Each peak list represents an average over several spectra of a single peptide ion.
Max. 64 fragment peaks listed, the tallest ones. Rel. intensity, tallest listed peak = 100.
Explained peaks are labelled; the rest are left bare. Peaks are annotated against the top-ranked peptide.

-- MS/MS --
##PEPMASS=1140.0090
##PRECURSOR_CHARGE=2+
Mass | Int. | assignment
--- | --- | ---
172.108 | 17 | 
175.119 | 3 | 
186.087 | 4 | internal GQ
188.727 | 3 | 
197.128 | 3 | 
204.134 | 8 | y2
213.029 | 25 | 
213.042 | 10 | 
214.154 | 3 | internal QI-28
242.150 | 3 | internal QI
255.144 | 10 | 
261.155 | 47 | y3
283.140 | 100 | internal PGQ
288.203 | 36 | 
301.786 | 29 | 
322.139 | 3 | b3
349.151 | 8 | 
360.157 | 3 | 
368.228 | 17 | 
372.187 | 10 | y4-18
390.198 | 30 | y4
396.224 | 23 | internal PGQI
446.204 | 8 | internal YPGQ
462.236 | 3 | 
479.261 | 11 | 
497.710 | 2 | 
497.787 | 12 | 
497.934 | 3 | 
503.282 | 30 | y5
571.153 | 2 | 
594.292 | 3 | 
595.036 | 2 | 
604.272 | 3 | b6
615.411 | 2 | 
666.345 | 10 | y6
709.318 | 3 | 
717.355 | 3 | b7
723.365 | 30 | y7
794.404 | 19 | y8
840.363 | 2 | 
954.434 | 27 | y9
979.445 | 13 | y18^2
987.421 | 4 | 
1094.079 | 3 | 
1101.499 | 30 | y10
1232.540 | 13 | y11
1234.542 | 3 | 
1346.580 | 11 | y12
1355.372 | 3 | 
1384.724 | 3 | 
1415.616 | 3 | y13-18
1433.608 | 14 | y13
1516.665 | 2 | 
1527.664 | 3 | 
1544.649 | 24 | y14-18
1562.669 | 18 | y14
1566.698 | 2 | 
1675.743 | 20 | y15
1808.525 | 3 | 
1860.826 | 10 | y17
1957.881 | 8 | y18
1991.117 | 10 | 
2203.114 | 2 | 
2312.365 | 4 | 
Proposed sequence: SAYPGQIT[Formyl]SNMFC[Carbamidomethyl]AGYLEGGK
Chance of being right: 95%
Other candidates: -
Modified residues: formylation on T8 and carbamidomethylation on C13 | Theoretical neutral mass: 2278.0035 Da | Intensity explained: 68%

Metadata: Source species: Escherichia coli. Method used for fragmentation: HCD.